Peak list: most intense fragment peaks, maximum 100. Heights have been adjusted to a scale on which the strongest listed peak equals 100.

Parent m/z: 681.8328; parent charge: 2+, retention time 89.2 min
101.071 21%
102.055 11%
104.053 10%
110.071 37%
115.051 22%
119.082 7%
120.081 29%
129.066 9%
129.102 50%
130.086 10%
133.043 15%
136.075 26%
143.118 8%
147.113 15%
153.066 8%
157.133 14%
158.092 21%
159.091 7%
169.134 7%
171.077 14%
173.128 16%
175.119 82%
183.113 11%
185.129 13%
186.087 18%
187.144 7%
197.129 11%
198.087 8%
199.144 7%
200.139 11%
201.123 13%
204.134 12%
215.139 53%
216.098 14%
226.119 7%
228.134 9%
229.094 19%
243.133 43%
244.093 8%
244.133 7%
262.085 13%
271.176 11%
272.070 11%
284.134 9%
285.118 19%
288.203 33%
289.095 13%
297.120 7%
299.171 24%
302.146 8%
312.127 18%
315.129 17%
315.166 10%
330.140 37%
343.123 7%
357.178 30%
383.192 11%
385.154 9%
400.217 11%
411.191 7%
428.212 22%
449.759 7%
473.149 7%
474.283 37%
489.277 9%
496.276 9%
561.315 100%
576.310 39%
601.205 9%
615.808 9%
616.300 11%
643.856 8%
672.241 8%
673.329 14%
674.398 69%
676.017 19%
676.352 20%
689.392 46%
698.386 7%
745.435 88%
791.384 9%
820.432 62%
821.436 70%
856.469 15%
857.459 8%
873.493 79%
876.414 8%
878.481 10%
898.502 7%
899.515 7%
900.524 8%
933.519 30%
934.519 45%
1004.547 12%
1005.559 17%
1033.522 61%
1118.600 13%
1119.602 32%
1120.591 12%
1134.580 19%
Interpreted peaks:
175.119 y1 +R
288.203 y2 +L
474.283 y3 +W
561.315 y4 +S
674.398 y5 +L
745.435 y6 +A
873.493 y7 +Q
1033.522 y8 +C[Carbamidomethyl]
1134.580 y9 +T
115.051 b2 +GG
229.094 b3 +N
330.140 b4 +T
158.092 y1-NH3
271.176 y2-NH3
856.469 y7-NH3
615.808 y10-H2O^2+
616.300 y10-NH3^2+
312.127 b4-H2O
473.149 b5-NH3
601.205 b6-NH3
672.241 b7-NH3
302.146 a4
400.217 internal QALS
101.071 imm. Q
133.043 imm. C(cam)
159.091 imm. W
Top candidate: GGNTC[Carbamidomethyl]QALSWLR, 0.99
Molecular formula: C57H91N19O18S; Calculated monoisotopic mass: 1361.6510 Da; Precursor mass error: +0.0 ppm; Protein match: Peptidase C1A papain C-terminal domain-containing protein (NEMVEDRAFT_v1g125012, A7SNM3); Position in protein: 43-54; Taxon: Nematostella vectensis

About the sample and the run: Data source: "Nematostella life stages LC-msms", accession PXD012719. Species of origin: Nematostella vectensis. Protein digestion was performed with trypsin. The peptide ions were fragmented by HCD; the mass spectrometer was Q Exactive.